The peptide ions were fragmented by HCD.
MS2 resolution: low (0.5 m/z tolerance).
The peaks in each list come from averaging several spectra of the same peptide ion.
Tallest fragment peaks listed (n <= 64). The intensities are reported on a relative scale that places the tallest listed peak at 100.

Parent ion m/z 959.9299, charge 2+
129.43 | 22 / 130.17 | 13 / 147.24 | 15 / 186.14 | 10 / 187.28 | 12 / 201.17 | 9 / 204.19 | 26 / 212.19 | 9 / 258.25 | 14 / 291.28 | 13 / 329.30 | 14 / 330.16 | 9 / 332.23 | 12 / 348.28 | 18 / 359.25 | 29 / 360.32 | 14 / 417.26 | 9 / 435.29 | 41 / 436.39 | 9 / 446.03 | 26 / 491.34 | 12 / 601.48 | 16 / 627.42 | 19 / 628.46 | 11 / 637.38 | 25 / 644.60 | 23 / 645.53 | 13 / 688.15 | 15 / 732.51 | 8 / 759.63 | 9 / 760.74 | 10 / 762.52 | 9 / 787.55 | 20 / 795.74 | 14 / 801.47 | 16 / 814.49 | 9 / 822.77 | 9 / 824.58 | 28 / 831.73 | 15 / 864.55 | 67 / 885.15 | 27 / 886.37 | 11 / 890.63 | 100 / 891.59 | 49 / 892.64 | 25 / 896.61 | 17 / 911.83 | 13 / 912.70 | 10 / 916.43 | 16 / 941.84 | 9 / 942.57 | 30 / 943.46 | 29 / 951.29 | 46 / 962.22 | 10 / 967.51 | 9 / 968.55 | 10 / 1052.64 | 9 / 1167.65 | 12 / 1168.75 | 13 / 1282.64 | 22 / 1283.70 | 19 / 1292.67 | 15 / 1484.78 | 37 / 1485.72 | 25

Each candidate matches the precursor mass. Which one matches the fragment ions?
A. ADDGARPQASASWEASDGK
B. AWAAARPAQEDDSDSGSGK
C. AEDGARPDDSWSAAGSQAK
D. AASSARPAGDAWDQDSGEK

Answer B: AWAAARPAQEDDSDSGSGK. Number of matched b and y ions: 4 for A, 18 for B, 4 for C and 5 for D.

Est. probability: 0.99
Labelled peaks:
ion	m/z
precursor-H2O++	951.29
y(5)	435.29
b(14)	1484.78
y(2)	204.19
y(7)	637.38
b(14) M+1	1485.72
b(12)	1282.64
b(6)	627.42
b(12) M+1	1283.70
y(4)	348.28
y(1)	147.24
y(13)	1292.67
y(17)++	831.73
b(3)	329.30
b(2)	258.25
y(1)-NH3	130.17
y(3)	291.28
b(11)	1167.65
y(2)-H2O	186.14
y(5) M+1	436.39
y(5)-H2O	417.26
b(10)	1052.64